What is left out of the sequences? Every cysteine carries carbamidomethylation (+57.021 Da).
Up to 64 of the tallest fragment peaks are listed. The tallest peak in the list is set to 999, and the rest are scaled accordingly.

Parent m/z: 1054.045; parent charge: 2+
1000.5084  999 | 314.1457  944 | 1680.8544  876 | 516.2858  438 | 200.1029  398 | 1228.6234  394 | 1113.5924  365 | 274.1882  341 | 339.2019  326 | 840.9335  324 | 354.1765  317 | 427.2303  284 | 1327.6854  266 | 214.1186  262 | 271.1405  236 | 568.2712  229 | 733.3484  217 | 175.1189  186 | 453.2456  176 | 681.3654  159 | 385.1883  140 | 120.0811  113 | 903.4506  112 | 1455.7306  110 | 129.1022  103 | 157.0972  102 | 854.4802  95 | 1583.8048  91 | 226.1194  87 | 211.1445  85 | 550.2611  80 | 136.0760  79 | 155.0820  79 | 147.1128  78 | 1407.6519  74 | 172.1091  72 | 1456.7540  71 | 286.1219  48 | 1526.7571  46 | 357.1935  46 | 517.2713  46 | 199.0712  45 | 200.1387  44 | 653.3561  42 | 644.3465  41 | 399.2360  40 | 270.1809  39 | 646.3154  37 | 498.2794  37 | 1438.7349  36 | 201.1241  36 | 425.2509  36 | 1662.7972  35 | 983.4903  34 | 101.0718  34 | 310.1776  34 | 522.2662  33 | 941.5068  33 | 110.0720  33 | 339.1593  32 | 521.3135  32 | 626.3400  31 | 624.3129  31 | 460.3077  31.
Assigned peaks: 175.1189: y1 +R | 274.1882: y2 +V | 517.2713: y4 +QD | 646.3154: y5 +E | 733.3484: y6 +S | 903.4506: y8 +GL | 1000.5084: y9 +P | 1113.5924: y10 +L | 1228.6234: y11 +D | 1327.6854: y12 +V | 1455.7306: y13 +Q | 1583.8048: y15 +GA | 1680.8544: y16 +P | 840.9335: y16++ | 200.1029: b2 +(+43.01)-GV | 314.1457: b3 +N | 427.2303: b4 +L | 983.4903: y9-NH3 | 1438.7349: y13-NH3 | 172.1091: a2 | 399.2360: a4 | 155.0820: internal-PG | 201.1241: internal-LS | 211.1445: internal-LP | 214.1186: internal-VN | 226.1194: internal-PGA | 339.2019: internal-LPGA | 354.1765: internal-PGAQ | 453.2456: internal-PGAQV | 568.2712: internal-PGAQVD | 101.0718: imm Q
Candidate peptides:
  (+43.01)-GVNLPGAQVDLPGLSEQDVR, 0.99
PTMs: carbamylation on the N-terminus
Chemical formula: C89H147N27O32
Theoretical neutral mass: 2106.0705 Da
Matched intensity: 76%
Backbone bonds with an ion: 15 of 19
From protein: Pyruvate kinase PKLR (PKLR, P30613)
Residues: 251-270
Organism: Homo sapiens

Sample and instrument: Organism(s): Homo sapiens. Sample conditions: material: liver tissue; method: LC-MS/MS, Q Exactive HF. Cleavage enzyme: trypsin. Peptide fragmentation: HCD.